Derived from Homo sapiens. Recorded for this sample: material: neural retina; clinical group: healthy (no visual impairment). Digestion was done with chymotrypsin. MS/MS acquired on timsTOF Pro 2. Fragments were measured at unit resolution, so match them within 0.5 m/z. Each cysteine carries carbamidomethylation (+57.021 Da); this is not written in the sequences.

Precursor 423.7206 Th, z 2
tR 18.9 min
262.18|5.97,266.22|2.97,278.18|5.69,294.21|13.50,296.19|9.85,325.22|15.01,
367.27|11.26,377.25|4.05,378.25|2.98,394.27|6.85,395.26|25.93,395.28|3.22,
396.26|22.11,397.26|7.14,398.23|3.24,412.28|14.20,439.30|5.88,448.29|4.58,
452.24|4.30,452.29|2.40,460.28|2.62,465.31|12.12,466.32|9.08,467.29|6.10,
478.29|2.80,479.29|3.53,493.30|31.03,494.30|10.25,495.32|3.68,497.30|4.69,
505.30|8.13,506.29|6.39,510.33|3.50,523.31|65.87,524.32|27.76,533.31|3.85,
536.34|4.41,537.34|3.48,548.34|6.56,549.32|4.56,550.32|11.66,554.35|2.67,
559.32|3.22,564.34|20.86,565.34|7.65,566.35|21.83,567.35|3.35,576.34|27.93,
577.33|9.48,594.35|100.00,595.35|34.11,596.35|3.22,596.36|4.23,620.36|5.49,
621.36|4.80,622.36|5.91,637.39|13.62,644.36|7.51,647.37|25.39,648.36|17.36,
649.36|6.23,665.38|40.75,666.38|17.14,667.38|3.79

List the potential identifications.
TPPVQAAY
Assignment confidence: firm, 99%

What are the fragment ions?
m/z 452.24: y(4)
m/z 296.19: b(3)
m/z 395.26: b(4)
m/z 523.31: b(5)
m/z 594.35: b(6)
m/z 665.38: b(7)
m/z 278.18: b(3)-H2O
m/z 377.25: b(4)-H2O
m/z 505.30: b(5)-H2O
m/z 576.34: b(6)-H2O
m/z 647.37: b(7)-H2O
m/z 367.27: a(4)
m/z 566.35: a(6)
m/z 637.39: a(7)
m/z 524.32: b(5)+i
m/z 595.35: b(6)+i
m/z 666.38: b(7)+i

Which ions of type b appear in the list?
b3, b4, b5, b6 and b7.

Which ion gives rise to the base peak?
m/z 594.35 is assigned as b(6), that is, the first 6 residues (TPPVQA), charge 1+.

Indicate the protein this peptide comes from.
Hemoglobin subunit beta (HBB, P68871), residues 124 to 131.

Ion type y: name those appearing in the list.
y4.